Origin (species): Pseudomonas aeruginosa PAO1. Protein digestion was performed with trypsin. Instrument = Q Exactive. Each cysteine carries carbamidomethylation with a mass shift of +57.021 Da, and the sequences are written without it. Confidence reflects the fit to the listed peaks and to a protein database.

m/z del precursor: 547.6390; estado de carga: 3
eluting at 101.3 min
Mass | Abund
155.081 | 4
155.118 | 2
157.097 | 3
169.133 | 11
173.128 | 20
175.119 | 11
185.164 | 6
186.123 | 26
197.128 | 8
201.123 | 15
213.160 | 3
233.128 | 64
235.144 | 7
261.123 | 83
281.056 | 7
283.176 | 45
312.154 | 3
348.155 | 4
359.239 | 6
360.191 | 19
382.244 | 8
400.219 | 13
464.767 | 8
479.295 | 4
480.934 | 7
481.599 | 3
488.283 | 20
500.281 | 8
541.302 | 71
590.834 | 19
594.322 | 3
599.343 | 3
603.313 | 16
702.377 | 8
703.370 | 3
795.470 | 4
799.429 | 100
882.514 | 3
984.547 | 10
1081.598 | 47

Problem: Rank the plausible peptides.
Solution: LSPYVPGKPVDELAR (0.99)

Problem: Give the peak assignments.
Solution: y7+ at 799.429 | internal PY at 261.123 | y10++ at 541.302 | internal PY-CO at 233.128 | y10+ at 1081.598 | internal PGK at 283.176 | internal GK at 186.123 | a2+ at 173.128 | y4+ at 488.283 | y11++ at 590.834 | internal PYV at 360.191 | y5+ at 603.313 | b2+ at 201.123 | y7++ at 400.219 | internal VP-CO at 169.133 | y1+ at 175.119 | y9+ at 984.547 | y6+ at 702.377 | internal VP at 197.128 | internal VPGK at 382.244 | y13+++ at 480.934 | y3+ at 359.239 | internal PG at 155.081 | internal PGKPV at 479.295 | internal SPY at 348.155 | internal PGKPVD at 594.322 | internal PVD at 312.154